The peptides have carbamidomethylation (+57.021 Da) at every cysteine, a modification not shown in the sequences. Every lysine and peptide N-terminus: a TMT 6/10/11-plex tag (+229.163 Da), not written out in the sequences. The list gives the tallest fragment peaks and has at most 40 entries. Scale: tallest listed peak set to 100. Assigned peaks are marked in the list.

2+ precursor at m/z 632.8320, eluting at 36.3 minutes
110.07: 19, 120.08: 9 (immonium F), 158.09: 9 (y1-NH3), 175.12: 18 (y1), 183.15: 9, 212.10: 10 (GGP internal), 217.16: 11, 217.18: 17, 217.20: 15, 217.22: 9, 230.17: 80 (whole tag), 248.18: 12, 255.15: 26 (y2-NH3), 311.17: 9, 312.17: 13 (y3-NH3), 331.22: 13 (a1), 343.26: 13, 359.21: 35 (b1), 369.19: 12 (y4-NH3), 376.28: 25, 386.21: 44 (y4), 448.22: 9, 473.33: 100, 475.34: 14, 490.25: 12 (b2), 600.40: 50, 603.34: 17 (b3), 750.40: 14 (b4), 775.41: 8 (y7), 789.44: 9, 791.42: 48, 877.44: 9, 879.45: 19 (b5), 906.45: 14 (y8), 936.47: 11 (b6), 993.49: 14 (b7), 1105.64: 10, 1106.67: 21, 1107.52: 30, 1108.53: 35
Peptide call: EMLFEGGPR (confidence 99%)
Modifications: only the fixed ones
Formula: C53[13C]4H90N13[15N]O16S
Theoretical neutral mass: 1263.6484 Da
Mass error: +0.8 ppm
Protein: Nuclear pore membrane glycoprotein 210 (Nup210, P11654)

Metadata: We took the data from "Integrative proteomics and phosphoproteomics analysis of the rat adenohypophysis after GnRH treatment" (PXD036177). The sample was sourced from Rattus norvegicus. Sample conditions: material: adenohypophysis; multiplexed conditions: negative control and GnRH (gonadorelin) treated. Protease: trypsin. Setup: Q Exactive HF, HCD.